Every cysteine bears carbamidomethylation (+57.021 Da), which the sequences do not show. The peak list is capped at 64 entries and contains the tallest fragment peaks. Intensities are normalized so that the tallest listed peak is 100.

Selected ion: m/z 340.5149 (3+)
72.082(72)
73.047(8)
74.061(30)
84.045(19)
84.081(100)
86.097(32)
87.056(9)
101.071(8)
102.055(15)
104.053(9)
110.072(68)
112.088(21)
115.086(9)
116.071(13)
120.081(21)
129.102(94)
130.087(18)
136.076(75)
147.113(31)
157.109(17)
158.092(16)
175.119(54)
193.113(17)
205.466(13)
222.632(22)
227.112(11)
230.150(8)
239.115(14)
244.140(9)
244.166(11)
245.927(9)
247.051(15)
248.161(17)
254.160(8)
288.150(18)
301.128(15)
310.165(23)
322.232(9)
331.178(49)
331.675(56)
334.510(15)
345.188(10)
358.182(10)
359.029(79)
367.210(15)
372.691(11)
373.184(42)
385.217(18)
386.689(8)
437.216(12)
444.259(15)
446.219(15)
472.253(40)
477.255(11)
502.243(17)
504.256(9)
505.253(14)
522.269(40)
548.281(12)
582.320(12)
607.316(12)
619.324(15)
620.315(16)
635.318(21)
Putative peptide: SREVYHTK, 99%
Precursor error: +3.2 ppm
Bonds covered: 6 of 7
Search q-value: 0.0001
Protein: DDB1- and CUL4-associated factor 13 (DCAF13, Q9NV06)
Observed mass: 1018.523 Da
Matched peaks:
72.082 imm(V)
74.061 y1++
84.045 imm(E-H2O)
84.081 imm(K-NH3)
102.055 imm(E)
110.072 imm(H)
112.088 imm(R-NH3)
116.071 y2-NH3++
129.102 y1-H2O
130.087 y1-NH3
136.076 imm(Y)
147.113 y1
193.113 y3++
227.112 b2-NH3
230.150 y2-H2O
244.140 b2
248.161 y2
334.510 p-H2O+++
345.188 a3
367.210 y3-H2O
373.184 b3
385.217 y3
386.689 b6++
437.216 b7++
444.259 a4
472.253 b4
548.281 y4
635.318 b5

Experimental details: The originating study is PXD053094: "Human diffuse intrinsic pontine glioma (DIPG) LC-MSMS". Sample source (organism): Homo sapiens. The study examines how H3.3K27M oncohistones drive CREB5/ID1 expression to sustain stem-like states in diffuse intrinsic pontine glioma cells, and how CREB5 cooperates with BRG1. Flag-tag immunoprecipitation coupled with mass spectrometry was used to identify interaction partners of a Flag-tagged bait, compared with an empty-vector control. Conditions of this sample: material: anti-Flag immunoprecipitate from whole-cell lysate; extract: Flag affinity pull-down, SDS-PAGE gel bands. The protein sample was treated with trypsin for digestion. Run on Q Exactive HF, fragmented with HCD.